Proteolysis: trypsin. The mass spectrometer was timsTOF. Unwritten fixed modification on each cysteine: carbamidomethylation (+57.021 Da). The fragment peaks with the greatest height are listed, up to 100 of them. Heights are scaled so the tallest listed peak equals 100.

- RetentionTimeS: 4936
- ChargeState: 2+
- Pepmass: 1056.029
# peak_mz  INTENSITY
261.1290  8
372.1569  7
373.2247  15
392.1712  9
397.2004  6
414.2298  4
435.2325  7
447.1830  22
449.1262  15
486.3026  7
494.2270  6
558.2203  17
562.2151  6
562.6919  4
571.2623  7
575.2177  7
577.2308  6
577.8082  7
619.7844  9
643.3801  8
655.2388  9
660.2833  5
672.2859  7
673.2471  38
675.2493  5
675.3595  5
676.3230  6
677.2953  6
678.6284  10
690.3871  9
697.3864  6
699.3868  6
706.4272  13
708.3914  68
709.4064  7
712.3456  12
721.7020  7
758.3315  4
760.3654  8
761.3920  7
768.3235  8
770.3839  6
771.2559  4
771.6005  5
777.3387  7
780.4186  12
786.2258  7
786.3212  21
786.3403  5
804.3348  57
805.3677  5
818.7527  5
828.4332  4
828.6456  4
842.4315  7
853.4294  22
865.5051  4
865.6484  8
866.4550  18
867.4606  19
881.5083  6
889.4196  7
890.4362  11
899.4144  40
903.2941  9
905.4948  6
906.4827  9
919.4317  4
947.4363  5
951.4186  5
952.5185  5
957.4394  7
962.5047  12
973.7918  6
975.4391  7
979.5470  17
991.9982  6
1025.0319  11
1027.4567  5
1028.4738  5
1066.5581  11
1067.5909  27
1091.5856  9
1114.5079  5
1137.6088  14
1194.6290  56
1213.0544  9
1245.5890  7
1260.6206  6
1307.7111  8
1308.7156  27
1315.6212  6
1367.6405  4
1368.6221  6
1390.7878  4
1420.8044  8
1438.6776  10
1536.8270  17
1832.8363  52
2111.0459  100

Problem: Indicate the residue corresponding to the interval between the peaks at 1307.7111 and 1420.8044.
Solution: The interval measures 113.0933 and matches leucine or isoleucine (L/I), residue mass 113.0841.

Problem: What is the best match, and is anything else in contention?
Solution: ELM[Oxidation]GEDILGASLSAPLTSYK
Conf.: high

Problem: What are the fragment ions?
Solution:
- 372.1569: b3-H2O
- 397.2004: y3
- 447.1830: b4
- 558.2203: b5-H2O
- 673.2471: b6-H2O
- 690.3871: y6-H2O
- 708.3914: y6
- 786.3403: b7-H2O
- 804.3348: b7
- 853.4294: b8-CH4SO
- 866.4550: y8
- 867.4606: y8 iso1
- 899.4144: b8-H2O
- 962.5047: y9-NH3
- 979.5470: y9
- 1027.4567: b10-H2O
- 1066.5581: y10
- 1114.5079: b11-H2O
- 1137.6088: y11
- 1194.6290: y12
- 1245.5890: b12
- 1307.7111: y13
- 1420.8044: y14
- 2111.0459: prec